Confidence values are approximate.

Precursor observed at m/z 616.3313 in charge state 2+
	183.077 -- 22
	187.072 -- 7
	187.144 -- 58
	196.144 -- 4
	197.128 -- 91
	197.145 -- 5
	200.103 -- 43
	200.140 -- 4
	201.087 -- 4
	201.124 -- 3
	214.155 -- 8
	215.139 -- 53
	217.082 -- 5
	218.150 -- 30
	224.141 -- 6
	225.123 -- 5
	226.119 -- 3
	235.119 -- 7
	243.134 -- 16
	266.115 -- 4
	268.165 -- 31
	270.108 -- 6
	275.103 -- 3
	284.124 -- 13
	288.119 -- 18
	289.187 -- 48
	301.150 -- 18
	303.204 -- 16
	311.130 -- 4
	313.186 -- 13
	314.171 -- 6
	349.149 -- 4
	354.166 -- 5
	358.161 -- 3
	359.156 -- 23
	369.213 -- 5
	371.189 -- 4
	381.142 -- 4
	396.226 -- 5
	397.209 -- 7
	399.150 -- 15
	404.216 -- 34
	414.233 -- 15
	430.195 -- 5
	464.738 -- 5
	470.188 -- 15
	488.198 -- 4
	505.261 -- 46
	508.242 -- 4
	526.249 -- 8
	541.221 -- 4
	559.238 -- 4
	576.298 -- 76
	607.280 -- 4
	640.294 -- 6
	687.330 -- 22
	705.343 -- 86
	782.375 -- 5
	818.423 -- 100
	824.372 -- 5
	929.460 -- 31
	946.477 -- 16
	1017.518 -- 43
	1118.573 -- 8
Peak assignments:
* 183.077 = EA-H2O internal
* 187.072 = DA internal
* 187.144 = a2+
* 197.128 = b2-H2O+
* 200.103 = AQ internal
* 200.140 = y2-H2O+
* 201.087 = EA internal
* 201.124 = y2-NH3+
* 215.139 = b2+
* 217.082 = TD internal
* 218.150 = y2+
* 225.123 = LE-H2O internal
* 243.134 = LE internal
* 268.165 = b3-H2O+
* 270.108 = ATD-H2O internal
* 288.119 = ATD internal
* 289.187 = y3+
* 301.150 = TAQ internal
* 313.186 = AQL internal
* 314.171 = LEA internal
* 359.156 = ATDA internal
* 396.226 = b4-H2O+
* 397.209 = b4-NH3+
* 404.216 = y4+
* 414.233 = b4+
* 464.738 = y9-H2O++
* 505.261 = y5+
* 576.298 = y6+
* 687.330 = y7-H2O+
* 705.343 = y7+
* 818.423 = y8+
* 929.460 = y9-NH3+
* 946.477 = y9+
* 1017.518 = y10+
* 1118.573 = y11+
Call: LTAQLEATDAAK
Estimated confidence: 99%
Close rivals: none in contention
Formula: C52H90N14O20
Precursor mass error: +2.0 ppm
Intensity explained: 85%
Backbone bonds with an ion: 10 of 11
Source protein: Kinesin K39 (LMXM_14_1100, E9APV6)
Species: Leishmania mexicana

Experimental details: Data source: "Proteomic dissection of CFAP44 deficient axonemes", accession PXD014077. Organism: Leishmania mexicana MHOM/GT/2001/U1103. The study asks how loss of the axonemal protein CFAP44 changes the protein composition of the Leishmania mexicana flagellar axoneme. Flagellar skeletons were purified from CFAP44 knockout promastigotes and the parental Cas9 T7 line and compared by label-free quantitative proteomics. Promastigotes extracted with 1% octylglucoside, then 1M NaCl; flagellar skeletons purified by sucrose gradient centrifugation; FASP tryptic digestion; LC-MS/MS on Q Exactive; label-free quantitation (SINQ). Experimental condition: strain: MHOM/GT/2001/U1103 Cas9 T7; material: flagellar skeletons (axonemes) of promastigotes; genotype: parental (Cas9 T7); extract: detergent- and salt-insoluble flagellar skeleton fraction. Digested with trypsin. Instrument: Q Exactive (fragmentation by HCD).